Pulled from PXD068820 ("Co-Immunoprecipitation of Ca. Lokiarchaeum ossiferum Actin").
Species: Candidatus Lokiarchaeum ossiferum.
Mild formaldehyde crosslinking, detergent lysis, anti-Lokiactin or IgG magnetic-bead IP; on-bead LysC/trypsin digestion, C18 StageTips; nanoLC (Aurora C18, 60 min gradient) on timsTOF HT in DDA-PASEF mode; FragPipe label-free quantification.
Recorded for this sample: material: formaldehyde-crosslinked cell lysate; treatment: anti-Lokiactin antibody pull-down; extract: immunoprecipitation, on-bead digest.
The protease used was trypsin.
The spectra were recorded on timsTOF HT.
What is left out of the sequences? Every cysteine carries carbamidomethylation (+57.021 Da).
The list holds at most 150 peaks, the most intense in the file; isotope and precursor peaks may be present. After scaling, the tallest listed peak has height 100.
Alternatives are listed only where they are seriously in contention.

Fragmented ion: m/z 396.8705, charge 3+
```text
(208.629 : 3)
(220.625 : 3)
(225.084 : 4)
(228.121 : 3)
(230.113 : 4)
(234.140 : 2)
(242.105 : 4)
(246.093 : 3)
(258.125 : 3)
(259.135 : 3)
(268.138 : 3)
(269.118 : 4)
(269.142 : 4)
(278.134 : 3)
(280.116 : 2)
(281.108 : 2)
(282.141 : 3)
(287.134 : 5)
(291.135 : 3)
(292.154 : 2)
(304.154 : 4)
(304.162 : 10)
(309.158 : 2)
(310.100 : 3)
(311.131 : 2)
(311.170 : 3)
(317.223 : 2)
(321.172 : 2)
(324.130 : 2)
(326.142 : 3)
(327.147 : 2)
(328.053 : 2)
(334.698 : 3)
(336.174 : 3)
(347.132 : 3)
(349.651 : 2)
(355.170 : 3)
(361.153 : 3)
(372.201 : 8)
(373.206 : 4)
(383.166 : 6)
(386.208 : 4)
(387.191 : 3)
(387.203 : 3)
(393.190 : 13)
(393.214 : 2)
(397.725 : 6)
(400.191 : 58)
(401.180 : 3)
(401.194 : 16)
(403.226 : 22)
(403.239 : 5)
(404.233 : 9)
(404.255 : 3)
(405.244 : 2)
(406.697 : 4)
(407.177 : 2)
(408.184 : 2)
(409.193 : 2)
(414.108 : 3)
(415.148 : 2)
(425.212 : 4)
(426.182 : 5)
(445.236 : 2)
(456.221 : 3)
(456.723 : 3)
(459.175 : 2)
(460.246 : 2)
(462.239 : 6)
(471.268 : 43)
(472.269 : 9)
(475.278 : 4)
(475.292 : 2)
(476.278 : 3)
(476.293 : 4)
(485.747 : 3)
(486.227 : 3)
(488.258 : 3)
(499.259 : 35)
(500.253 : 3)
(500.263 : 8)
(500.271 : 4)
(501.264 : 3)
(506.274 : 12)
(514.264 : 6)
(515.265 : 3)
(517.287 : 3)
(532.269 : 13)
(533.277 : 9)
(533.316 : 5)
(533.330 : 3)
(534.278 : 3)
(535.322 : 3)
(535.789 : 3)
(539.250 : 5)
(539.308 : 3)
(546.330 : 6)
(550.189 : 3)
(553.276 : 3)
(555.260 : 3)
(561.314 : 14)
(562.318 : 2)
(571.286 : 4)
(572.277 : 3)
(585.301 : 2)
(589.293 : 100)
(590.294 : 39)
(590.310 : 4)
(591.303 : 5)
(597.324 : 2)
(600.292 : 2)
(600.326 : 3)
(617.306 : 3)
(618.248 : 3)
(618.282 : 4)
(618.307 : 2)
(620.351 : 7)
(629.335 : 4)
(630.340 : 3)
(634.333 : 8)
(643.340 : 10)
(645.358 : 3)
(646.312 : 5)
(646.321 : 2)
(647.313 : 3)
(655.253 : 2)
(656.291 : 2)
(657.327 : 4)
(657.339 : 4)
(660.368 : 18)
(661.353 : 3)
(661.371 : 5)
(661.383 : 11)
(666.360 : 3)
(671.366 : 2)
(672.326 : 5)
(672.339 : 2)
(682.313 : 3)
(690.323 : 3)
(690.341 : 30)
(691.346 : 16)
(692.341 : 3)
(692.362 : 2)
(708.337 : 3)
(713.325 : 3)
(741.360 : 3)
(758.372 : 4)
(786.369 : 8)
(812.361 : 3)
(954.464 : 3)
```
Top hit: RENVTGEVER - almost certain
Elemental formula: C47H81N17O19
Share of listed intensity explained: 52%
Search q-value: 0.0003
From protein: VCP-like ATPase (NEF87_004010, A0ABY6HW16)
Taxon: Candidatus Lokiarchaeum
Neutral mass: 1187.590 Da
Residues whose order the peaks leave open: R1-N3, E9-R10
Labelled peaks: y2 at 304.162; y3 at 403.226; y4 at 532.269; y5 at 589.293; y6 at 690.341; b3 at 400.191; b4 at 499.259; b6 at 657.327; b7 at 786.369; y2-NH3 at 287.134; y4-H2O at 514.264; y4-NH3++ at 258.125; y5-H2O at 571.286; y6-H2O at 672.326; b2-H2O at 268.138; b3-NH3 at 383.166; a3 at 372.201; a4 at 471.268; a6 at 629.335; a7 at 758.372; b3 13C at 401.194; y3 13C at 404.233; a4 13C at 472.269; b4 13C at 500.263; b4 13C2 at 501.264; y4-H2O 13C at 515.265; y5 13C at 590.294; y5 13C2 at 591.303; a6 13C at 630.340; y6 13C at 691.346